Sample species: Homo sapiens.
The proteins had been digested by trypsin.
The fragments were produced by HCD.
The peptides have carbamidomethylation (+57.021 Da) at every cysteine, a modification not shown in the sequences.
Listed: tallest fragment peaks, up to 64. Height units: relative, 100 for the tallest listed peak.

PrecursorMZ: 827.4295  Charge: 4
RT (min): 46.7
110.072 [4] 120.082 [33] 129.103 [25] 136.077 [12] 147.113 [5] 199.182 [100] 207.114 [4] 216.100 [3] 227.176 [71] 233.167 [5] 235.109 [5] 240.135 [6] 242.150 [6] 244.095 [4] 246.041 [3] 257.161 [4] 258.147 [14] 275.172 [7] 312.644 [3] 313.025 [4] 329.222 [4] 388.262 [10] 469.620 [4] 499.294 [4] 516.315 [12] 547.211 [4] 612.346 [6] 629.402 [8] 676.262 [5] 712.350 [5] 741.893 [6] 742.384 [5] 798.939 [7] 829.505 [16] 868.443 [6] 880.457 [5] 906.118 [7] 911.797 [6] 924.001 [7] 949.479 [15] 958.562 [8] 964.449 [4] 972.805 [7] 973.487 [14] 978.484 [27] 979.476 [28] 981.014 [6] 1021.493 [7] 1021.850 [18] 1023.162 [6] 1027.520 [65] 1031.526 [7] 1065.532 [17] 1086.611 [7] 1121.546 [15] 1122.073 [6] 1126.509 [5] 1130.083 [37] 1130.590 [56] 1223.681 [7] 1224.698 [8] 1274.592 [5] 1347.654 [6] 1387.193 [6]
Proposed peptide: LLFSNESEKPTTNSYLMQHQESIIQLQK, 99%
PTMs: none
Chemical formula: C145H232N38O48S
Monoisotopic mass: 3305.6602 Da
Error: +8.7 ppm
Intensity explained: 73%
Source protein: Protein phosphatase Slingshot homolog 1 (SSH1, Q8WYL5)
Position in protein: 791-818
Protein's organism: Homo sapiens
Assignments:
110.072 [4][imm(H)] 120.082 [33][imm(F)] 129.103 [25][y(1)-H2O] 136.077 [12][imm(Y)] 147.113 [5][y(1)] 199.182 [100][a(2)] 207.114 [4][FS-CO internal] 216.100 [3][TN internal] 227.176 [71][b(2)] 233.167 [5][none] 235.109 [5][FS internal] 240.135 [6][none] 242.150 [6][IQ internal] 244.095 [4][NE internal] 246.041 [3][none] 257.161 [4][y(2)-H2O] 258.147 [14][y(2)-NH3] 275.172 [7][y(2)] 312.644 [3][none] 313.025 [4][none] 329.222 [4][none] 388.262 [10][y(3)] 469.620 [4][none] 499.294 [4][y(4)-NH3] 516.315 [12][y(4)] 547.211 [4][none] 612.346 [6][y(10)²⁺] 629.402 [8][y(5)] 676.262 [5][none] 712.350 [5][none] 741.893 [6][y(12)²⁺] 742.384 [5][none] 798.939 [7][none] 829.505 [16][y(7)] 868.443 [6][y(22)³⁺] 880.457 [5][none] 906.118 [7][none] 911.797 [6][none] 924.001 [7][none] 949.479 [15][y(24)³⁺] 958.562 [8][y(8)] 964.449 [4][none] 972.805 [7][none] 973.487 [14][none] 978.484 [27][b(17)²⁺] 979.476 [28][none] 981.014 [6][none] 1021.493 [7][none] 1021.850 [18][none] 1023.162 [6][none] 1027.520 [65][y(26)³⁺] 1031.526 [7][none] 1065.532 [17][none] 1086.611 [7][y(9)] 1121.546 [15][y(19)-NH3²⁺] 1122.073 [6][none] 1126.509 [5][none] 1130.083 [37][y(19)²⁺] 1130.590 [56][y(19)²⁺ 13C] 1223.681 [7][y(10)] 1224.698 [8][none] 1274.592 [5][b(22)-NH3²⁺] 1347.654 [6][none] 1387.193 [6][b(24)-H2O²⁺]